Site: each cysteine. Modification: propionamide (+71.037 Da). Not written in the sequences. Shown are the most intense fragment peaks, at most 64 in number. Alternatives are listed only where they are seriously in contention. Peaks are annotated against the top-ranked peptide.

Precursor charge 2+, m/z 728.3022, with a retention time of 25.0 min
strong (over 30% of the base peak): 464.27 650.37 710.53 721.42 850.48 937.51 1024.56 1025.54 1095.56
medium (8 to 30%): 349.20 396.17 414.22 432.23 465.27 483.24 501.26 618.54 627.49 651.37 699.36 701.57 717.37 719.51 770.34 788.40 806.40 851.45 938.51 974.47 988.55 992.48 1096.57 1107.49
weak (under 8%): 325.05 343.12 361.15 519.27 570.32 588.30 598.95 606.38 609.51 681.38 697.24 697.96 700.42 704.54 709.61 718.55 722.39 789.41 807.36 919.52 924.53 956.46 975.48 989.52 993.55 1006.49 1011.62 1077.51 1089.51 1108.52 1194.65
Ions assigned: 349.20 -> y3 | 464.27 -> y4 | 650.37 -> y5 | 721.42 -> y6 | 850.48 -> y7 | 937.51 -> y8 | 1024.56 -> y9 | 1095.56 -> y10 | 598.95 -> y11^2+ | 627.49 -> y12^2+ | 361.15 -> b4 | 432.23 -> b5 | 519.27 -> b6 | 606.38 -> b7 | 806.40 -> b9 | 992.48 -> b10 | 1107.49 -> b11 | 1194.65 -> b12 | 919.52 -> y8-H2O | 1006.49 -> y9-H2O | 1077.51 -> y10-H2O | 618.54 -> y12-H2O^2+ | 343.12 -> b4-H2O | 414.22 -> b5-H2O | 501.26 -> b6-H2O | 588.30 -> b7-H2O | 717.37 -> b8-H2O | 788.40 -> b9-H2O | 974.47 -> b10-H2O | 1089.51 -> b11-H2O | 719.51 -> precursor-H2O^2+ | 465.27 -> y4 iso1 | 651.37 -> y5 iso1 | 718.55 -> b8-H2O iso1 | 722.39 -> y6 iso1 | 807.36 -> b9 iso1 | 851.45 -> y7 iso1 | 938.51 -> y8 iso1 | 993.55 -> b10 iso1 | 1025.54 -> y9 iso1 | 1096.57 -> y10 iso1 | 1108.52 -> b11 iso1
Putative IDs:
1. SDGTASSEAWDSSR | 0.99
Modifications: none | Formula: C57H86N18O27 | Intensity explained: 77% | Residues whose order the peaks leave open: S1-D2, S13-R14

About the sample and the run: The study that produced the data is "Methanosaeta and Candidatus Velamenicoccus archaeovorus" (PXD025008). Conditions of this sample: run type: fraction series; organism: Methanosaeta and Candidatus Velamenicoccus archaeovorus (enrichment culture); material: cells; medium: methanogenic medium with limonene as carbon source; extract: 10 000 S pellet (10kS cells); fraction: gel slice 04. The digesting enzyme was trypsin. Instrument used: LTQ Orbitrap Velos. Fragmentation used: CID. MS2 resolution: low (0.5 m/z tolerance).